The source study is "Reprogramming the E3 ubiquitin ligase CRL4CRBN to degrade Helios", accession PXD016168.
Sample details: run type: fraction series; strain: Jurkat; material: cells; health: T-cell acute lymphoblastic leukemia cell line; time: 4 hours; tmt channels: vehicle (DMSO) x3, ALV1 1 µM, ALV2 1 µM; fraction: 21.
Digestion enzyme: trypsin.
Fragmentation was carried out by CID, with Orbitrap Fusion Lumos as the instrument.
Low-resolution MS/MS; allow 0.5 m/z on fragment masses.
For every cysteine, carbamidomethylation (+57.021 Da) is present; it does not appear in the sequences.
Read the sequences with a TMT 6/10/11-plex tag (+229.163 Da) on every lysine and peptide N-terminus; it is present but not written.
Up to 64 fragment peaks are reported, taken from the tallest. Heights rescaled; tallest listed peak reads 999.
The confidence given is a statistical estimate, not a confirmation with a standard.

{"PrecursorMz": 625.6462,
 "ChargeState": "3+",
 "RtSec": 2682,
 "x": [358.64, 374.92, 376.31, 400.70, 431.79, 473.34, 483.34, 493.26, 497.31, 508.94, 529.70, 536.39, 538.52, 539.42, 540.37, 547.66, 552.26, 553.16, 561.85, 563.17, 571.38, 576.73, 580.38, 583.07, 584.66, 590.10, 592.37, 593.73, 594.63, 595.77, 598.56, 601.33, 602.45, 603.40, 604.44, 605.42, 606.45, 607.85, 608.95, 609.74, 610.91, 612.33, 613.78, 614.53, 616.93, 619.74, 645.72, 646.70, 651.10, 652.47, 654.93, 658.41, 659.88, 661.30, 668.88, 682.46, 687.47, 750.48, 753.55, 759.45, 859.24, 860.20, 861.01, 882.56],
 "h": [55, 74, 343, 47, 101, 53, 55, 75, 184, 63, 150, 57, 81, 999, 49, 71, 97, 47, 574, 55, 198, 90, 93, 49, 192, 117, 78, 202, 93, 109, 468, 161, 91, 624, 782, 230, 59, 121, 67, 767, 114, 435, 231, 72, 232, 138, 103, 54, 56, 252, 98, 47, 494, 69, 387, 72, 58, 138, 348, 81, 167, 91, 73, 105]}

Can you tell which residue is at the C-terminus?
Lysine, written K.

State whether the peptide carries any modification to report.
Yes, this peptide carries oxidation on M1 and oxidation on M2.

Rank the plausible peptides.
1. M[Oxidation]M[Oxidation]HSNMETLYK (90%)
2. M[Oxidation]MHSNM[Oxidation]ETLYK (5%)

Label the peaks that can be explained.
376.31 -> y1 | 539.42 -> y2 | 652.47 -> y3 | 753.55 -> y4 | 882.56 -> y5 | 607.85 -> y8^2 | 661.30 -> b3 | 431.79 -> b5^2 | 497.31 -> b6^2 | 561.85 -> b7^2 | 612.33 -> b8^2 | 668.88 -> b9^2 | 603.40 -> b8-H2O^2 | 659.88 -> b9-H2O^2 | 619.74 -> precursor-H2O^3 | 540.37 -> y2 iso1

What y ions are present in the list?
y1, y2, y3, y4, y5 and y8.

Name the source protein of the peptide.
Protein diaphanous homolog 1 (DIAPH1, O60610), residues 1106 to 1116.